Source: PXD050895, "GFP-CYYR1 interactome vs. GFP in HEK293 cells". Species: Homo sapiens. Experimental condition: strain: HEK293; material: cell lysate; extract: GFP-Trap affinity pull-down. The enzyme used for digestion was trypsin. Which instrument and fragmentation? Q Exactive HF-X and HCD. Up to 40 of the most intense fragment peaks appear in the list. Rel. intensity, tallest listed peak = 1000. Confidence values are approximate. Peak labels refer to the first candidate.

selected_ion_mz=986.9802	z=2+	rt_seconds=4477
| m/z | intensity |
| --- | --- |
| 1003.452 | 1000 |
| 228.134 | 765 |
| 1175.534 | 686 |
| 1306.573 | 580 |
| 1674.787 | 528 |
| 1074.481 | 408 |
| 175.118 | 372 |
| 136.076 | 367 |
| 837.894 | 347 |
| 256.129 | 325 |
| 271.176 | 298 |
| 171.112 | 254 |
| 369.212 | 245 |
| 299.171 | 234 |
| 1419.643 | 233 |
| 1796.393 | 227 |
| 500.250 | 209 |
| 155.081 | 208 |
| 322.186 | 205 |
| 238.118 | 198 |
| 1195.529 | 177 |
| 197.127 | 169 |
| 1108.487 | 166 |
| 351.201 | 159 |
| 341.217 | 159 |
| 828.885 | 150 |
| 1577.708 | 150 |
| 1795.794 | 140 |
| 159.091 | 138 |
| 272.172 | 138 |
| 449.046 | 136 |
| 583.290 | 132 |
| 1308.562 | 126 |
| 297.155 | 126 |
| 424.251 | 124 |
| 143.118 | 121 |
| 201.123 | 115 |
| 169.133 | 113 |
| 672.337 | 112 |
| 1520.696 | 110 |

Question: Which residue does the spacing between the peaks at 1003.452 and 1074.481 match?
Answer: It works out to 71.029, which fits alanine (A) (residue mass 71.037).

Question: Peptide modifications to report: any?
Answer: No, none to report.

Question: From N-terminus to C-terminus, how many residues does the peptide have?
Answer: 18 amino acid residues.

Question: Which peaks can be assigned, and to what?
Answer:
| m/z | ion |
|---|---|
| 1003.452 | y7 |
| 228.134 | b3 |
| 1175.534 | y9 |
| 1306.573 | y10 |
| 1674.787 | y14 |
| 1074.481 | y8 |
| 175.118 | y1 |
| 136.076 | imm(Y) |
| 837.894 | y14^2+ |
| 256.129 | internal PGT |
| 271.176 | a4 |
| 171.112 | b2 |
| 369.212 | internal PGTL |
| 299.171 | b4 |
| 1419.643 | y11 |
| 500.250 | internal PGTLM |
| 155.081 | internal PG |
| 322.186 | y2 |
| 238.118 | internal PGT-H2O |
| 828.885 | y14-H2O^2+ |
| 1577.708 | y13 |
| 297.155 | internal AGAP |
| 143.118 | a2 |
| 1520.696 | y12 |

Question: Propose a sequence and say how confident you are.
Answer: VAGAPGTLMTAPEYYEFR
Conf.: 99%

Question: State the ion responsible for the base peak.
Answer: Peak at m/z 1003.452, assigned y7: the last 7 residues (PEYYEFR), charge 1+.

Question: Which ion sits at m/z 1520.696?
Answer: m/z 1520.696 is labelled y12, which refers to the last 12 residues (TLMTAPEYYEFR), charge 1+.

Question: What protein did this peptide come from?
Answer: DALR anticodon-binding domain-containing protein 3 (DALRD3, Q5D0E6), residues 319 to 336.